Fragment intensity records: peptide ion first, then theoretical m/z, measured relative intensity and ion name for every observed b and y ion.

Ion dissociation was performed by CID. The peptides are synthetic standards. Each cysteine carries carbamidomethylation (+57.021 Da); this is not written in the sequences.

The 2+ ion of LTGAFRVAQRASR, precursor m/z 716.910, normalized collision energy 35
550.820;43 "b10++"
586.338;29 "b11++"
609.844;14 "y11++"
629.854;100 "b12++"
646.367;14 "b6+"
660.368;29 "y12++"

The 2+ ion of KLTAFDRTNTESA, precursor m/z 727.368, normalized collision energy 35
242.186;7 "b2+"
343.234;3 "b3+"
389.688;2 "y7++"
407.177;1 "y4+"
414.271;5 "b4+"
524.283;6 "b9++"
556.254;2 "y10++"
561.340;8 "b5+"
574.807;16 "b10++"
622.268;4 "y6+"
639.328;100 "b11++"
663.320;2 "y12++"
676.366;25 "b6+"
682.844;37 "b12++"
778.369;41 "y7+"
832.468;7 "b7+"
893.396;24 "y8+"
933.515;6 "b8+"
1040.464;34 "y9+"
1047.558;10 "b9+"
1111.501;25 "y10+"
1148.606;4 "b10+"
1212.549;69 "y11+"
1277.648;6 "b11+"
1325.633;30 "y12+"

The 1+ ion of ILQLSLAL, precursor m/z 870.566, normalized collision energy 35
355.234;5 "b3+"
468.318;5 "b4+"
516.339;2 "y5+"
555.350;10 "b5+"
644.398;4 "y6+"
668.434;53 "b6+"
739.471;100 "b7+"
757.482;3 "y7+"

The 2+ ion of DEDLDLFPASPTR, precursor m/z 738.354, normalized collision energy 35
245.077;2 "b2+"
360.104;6 "b3+"
373.219;9 "y3+"
460.251;7 "y4+"
473.188;4 "b4+"
531.289;2 "y5+"
588.215;8 "b5+"
616.320;2 "y11++"
628.341;100 "y6+"
701.299;29 "b6+"
775.410;38 "y7+"
848.367;62 "b7+"
888.494;9 "y8+"
945.420;2 "b8+"
1003.521;11 "y9+"
1016.457;4 "b9+"
1103.489;8 "b10+"
1116.605;2 "y10+"
1231.632;2 "y11+"

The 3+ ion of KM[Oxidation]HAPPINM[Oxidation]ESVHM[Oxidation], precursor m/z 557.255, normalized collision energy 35
166.053;12 "y1+"
276.138;4 "b2+"
291.147;15 "b5++"
303.112;15 "y2+"
339.673;23 "b6++"
383.149;12 "y6++"
396.215;46 "b7++"
402.181;12 "y3+"
413.197;15 "b3+"
440.170;50 "y7++"
453.237;23 "b8++"
484.234;65 "b4+"
489.213;31 "y4+"
496.712;15 "y8++"
526.754;23 "b9++"
545.239;69 "y9++"
581.286;12 "b5+"
591.276;19 "b10++"
593.765;100 "y10++"
618.255;35 "y5+"
629.284;35 "y11++"
634.792;12 "b11++"
678.339;8 "b6+"
684.326;23 "b12++"
697.813;12 "y12++"
752.855;85 "b13++"
765.291;31 "y6+"
771.331;12 "y13++"
791.423;31 "b7+"
879.333;50 "y7+"
992.418;4 "y8+"
1089.470;4 "y9+"

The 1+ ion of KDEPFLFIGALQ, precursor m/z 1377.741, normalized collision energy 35
501.303;1 "y5+"
617.293;2 "b5+"
730.377;9 "b6+"
761.456;1 "y7+"
877.445;16 "b7+"
990.529;42 "b8+"
1005.577;8 "y9+"
1047.551;8 "b9+"
1118.588;35 "b10+"
1134.619;3 "y10+"
1231.672;100 "b11+"
1249.646;2 "y11+"

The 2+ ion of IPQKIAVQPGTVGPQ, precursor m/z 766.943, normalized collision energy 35
244.129;3 "y2+"
301.151;7 "y3+"
400.219;3 "y4+"
467.298;3 "b4+"
501.267;1 "y5+"
558.288;3 "y6+"
567.338;1 "b11++"
580.382;6 "b5+"
616.872;5 "b12++"
645.382;2 "b13++"
651.419;11 "b6+"
655.341;100 "y7+"
661.875;4 "y13++"
693.909;8 "b14++"
710.401;17 "y14++"
750.487;38 "b7+"
783.400;20 "y8+"
878.546;88 "b8+"
882.468;6 "y9+"
953.505;4 "y10+"
975.599;2 "b9+"
1032.620;3 "b10+"
1066.589;2 "y11+"
1133.668;7 "b11+"
1194.684;1 "y12+"
1232.736;21 "b12+"
1289.758;10 "b13+"
1322.743;1 "y13+"